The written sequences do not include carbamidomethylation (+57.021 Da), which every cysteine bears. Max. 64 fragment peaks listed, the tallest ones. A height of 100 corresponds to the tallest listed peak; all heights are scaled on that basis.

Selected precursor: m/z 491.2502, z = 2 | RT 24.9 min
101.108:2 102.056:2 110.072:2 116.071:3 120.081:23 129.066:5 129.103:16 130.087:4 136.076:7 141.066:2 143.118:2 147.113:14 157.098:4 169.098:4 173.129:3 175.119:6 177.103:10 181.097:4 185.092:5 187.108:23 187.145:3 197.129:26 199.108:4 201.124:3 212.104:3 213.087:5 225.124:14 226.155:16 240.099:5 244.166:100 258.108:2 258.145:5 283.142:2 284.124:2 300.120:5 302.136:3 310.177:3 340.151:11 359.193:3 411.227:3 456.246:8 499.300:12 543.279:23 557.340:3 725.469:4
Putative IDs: {"[-17.0265]-QLDVSPDPK": 0.99}
From protein: Collagen alpha-3(VI) chain (COL6A3, A0A5F5PTP6); Organism: Equus caballus
Matched peaks: immonium K (101.108), y1-H2O (129.103), y1-NH3 (130.087), y1 (147.113), SP-CO internal (157.098), VS-H2O internal (169.098), SP internal (185.092), VS internal (187.108), a2 (197.129), PD internal (213.087), b2 (225.124), y2-H2O (226.155), y2 (244.166), DVS-H2O internal (284.124), SPD internal (300.120), DVS internal (302.136), b3 (340.151), y3 (359.193), y4 (456.246), y5 (543.279)

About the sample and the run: The biological material was derived from Equus caballus. Sample conditions: material: superficial digital flexor tendon fascicles; time: foetus (6-9 months gestation). Digestion: trypsin. The spectra were recorded on Q Exactive.